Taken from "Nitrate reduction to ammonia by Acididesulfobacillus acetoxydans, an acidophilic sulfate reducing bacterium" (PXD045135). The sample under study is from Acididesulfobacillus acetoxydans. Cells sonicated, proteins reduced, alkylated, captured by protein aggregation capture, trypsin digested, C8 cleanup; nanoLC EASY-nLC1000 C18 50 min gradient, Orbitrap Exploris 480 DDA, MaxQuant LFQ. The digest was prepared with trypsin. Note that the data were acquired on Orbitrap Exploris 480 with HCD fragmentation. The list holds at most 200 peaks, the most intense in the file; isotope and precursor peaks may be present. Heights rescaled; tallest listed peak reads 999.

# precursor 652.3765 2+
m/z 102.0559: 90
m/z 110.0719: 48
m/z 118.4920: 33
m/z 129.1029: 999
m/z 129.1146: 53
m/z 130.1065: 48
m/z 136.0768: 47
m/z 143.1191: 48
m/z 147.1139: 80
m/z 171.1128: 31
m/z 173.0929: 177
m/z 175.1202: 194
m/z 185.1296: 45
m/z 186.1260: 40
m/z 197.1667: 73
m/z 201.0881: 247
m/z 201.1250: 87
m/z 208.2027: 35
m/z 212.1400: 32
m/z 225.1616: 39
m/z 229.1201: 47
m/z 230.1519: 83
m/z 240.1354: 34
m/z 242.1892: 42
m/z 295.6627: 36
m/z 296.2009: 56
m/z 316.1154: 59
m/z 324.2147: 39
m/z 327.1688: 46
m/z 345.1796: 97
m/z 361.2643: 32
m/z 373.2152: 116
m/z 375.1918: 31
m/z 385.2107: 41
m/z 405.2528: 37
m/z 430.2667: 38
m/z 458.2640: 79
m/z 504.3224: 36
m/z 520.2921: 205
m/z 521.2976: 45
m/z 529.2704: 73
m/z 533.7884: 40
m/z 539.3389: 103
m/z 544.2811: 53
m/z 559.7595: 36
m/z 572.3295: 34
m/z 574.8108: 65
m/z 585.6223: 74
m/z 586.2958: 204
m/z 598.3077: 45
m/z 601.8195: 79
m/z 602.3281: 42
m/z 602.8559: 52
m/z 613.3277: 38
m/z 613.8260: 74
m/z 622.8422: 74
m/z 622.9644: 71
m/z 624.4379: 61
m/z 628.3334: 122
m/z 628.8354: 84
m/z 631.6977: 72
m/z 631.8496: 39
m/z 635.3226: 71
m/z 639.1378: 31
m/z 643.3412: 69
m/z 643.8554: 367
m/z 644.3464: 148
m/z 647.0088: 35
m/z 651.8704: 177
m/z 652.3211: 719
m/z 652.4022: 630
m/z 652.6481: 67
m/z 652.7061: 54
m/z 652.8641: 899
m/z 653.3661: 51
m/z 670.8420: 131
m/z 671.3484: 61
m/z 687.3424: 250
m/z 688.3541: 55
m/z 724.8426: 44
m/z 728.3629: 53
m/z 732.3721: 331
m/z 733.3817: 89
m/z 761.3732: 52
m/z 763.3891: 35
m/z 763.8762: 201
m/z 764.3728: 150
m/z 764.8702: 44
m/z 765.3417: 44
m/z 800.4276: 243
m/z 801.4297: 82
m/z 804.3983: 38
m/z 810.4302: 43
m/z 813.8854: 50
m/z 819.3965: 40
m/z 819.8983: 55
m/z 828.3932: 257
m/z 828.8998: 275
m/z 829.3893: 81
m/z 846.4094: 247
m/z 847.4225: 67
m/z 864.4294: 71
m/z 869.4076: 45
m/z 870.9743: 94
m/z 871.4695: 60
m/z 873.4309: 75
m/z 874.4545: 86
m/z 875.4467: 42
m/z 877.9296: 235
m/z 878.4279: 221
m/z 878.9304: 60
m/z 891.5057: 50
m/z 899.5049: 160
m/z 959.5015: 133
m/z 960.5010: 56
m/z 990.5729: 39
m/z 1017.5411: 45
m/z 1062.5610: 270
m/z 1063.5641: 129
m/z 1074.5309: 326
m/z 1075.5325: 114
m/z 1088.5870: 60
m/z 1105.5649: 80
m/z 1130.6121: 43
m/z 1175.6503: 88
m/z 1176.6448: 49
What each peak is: y1-H2O 129.10, y1-H2O iso1 130.11, Imm-Y 136.08, y1 147.11, y2-H2O 186.13, b2-NH3 225.16, b2 242.19, b3 405.25, b4 504.32, y6 529.27, y7 586.30, p-NH3 2+ 643.86, y8 687.34, y9 800.43, y9 iso1 801.43, y10 899.50, y11 1062.56, y11 iso1 1063.56, y12 1175.65, y12 iso1 1176.64
Peptide: KIYVITGPNGGGK, secure, 99%
PTMs: none; Monoisotopic mass: 1302.7296 Da; Mass error: +6.8 ppm; Share of listed intensity explained: 23%; Bonds covered: 8 of 12; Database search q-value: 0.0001; From protein: ABC transporter (DEACI_2398, A0A8S0X5K1); Location: 31-43; Taxon: Acididesulfobacillus acetoxydans; Order not fixed by the main ion series: P8-G12